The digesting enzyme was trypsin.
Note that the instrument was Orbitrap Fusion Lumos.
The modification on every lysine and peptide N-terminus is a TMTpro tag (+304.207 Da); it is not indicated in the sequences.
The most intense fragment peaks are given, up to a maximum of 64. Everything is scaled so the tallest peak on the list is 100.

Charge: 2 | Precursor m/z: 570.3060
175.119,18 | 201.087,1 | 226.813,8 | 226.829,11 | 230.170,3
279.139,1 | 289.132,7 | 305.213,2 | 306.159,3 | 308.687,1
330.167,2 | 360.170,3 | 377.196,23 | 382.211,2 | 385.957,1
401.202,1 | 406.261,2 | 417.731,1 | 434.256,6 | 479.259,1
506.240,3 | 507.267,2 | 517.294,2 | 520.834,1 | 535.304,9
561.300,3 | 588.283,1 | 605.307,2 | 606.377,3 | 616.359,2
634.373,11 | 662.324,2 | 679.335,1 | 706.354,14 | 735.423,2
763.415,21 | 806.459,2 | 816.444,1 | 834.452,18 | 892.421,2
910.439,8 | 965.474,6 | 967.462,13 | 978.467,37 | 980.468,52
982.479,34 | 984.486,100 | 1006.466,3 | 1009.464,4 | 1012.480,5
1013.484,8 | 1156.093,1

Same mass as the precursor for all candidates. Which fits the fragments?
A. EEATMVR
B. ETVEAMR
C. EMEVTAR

It is B, ETVEAMR. Match counts for b and y ions: 4 for A, 11 for B and 4 for C.

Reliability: very high, 99%
Peak labels: y(1)+ (175.119), y(2)-NH3+ (289.132), cleaved tag (305.213), y(2)+ (306.159), TVE internal (330.167), y(3)-NH3+ (360.170), y(3)+ (377.196), TVEA internal (401.202), a(1)+ (406.261), b(1)+ (434.256), y(4)+ (506.240), b(2)-H2O+ (517.294), b(2)+ (535.304), parent-H2O++ (561.300), y(5)-NH3+ (588.283), y(5)+ (605.307), a(3)+ (606.377), b(3)-H2O+ (616.359), b(3)+ (634.373), y(6)+ (706.354), a(4)+ (735.423), b(4)+ (763.415), a(5)+ (806.459), b(5)-H2O+ (816.444), b(5)+ (834.452)